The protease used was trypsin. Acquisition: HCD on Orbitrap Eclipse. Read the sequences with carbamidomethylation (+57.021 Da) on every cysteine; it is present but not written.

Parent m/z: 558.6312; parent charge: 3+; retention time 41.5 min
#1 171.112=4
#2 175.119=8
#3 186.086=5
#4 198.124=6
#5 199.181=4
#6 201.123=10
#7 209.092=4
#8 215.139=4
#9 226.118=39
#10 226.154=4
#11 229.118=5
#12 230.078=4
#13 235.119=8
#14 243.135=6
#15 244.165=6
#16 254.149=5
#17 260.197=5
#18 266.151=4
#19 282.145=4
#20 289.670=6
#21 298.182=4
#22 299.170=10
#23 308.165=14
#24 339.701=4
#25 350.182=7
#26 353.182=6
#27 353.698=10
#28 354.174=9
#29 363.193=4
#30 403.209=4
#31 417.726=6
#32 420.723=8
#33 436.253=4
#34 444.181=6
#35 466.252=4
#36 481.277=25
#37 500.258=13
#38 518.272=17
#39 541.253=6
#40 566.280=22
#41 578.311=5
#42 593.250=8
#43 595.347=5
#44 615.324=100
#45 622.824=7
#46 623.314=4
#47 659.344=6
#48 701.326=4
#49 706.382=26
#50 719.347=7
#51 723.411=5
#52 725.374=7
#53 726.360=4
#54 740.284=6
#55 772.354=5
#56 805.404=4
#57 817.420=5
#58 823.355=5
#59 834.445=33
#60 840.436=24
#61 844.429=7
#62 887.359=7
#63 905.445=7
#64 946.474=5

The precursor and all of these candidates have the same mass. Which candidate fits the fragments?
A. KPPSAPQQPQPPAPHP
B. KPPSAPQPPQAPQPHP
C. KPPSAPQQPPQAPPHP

A fits best. The b and y ion matches total 14 for A, 6 for B and 12 for C.

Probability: 0.99
Ion assignments:
* 198.124 = PQ-CO internal
* 226.118 = PQ internal
* 226.154 = b2+
* 235.119 = y2-H2O+
* 266.151 = PPA internal
* 282.145 = PPS internal
* 289.670 = b6++
* 308.165 = y6++
* 350.182 = y3+
* 353.182 = PPSA internal
* 353.698 = b7++
* 354.174 = PQQ internal
* 403.209 = y4-H2O+
* 417.726 = b8++
* 420.723 = y8++
* 466.252 = b9++
* 481.277 = b5+
* 500.258 = PPAPH internal
* 518.272 = y5+
* 615.324 = y6+
* 706.382 = b7+
* 726.360 = y7-NH3+
* 817.420 = b8-NH3+
* 834.445 = b8+
* 840.436 = y8+